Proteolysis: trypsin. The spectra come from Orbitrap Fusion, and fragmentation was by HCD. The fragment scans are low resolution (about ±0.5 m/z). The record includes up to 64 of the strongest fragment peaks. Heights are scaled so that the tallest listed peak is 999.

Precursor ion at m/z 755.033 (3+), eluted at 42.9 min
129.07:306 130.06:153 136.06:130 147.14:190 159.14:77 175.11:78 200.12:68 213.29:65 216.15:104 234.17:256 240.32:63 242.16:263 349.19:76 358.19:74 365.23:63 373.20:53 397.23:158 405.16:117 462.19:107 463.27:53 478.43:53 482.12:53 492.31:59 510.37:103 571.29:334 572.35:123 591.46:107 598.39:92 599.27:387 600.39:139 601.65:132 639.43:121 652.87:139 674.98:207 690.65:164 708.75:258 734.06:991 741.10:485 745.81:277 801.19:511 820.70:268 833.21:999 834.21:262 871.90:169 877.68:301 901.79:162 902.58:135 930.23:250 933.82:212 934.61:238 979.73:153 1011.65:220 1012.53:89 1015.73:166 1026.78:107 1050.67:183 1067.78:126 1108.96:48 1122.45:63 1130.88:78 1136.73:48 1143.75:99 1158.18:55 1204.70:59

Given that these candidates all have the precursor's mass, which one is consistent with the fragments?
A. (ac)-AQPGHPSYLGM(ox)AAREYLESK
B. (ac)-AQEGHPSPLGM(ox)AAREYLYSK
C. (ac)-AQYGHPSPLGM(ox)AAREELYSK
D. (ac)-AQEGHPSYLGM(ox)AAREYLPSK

C ((ac)-AQYGHPSPLGM(ox)AAREELYSK). Tally of matched b and y ions: 9 for A, 11 for B, 18 for C and 8 for D.

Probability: 99%
Fragment assignments:
y1 147.14
y2 234.17
y3 397.23
y4 510.37
y5 639.43
y13(2+) 741.10
y15(2+) 833.21
y16(2+) 901.79
y16(3+) 601.65
y17(2+) 930.23
y18(2+) 1011.65
y18(3+) 674.98
b2 242.16
b3 405.16
b4 462.19
b16(2+) 877.68
b18(2+) 1015.73
y1-H2O 129.07
y2-H2O 216.15
y4-H2O 492.31
y10-H2O(2+) 598.39
a5 571.29
b5 or b11(2+) 599.27
Imm-Y 136.06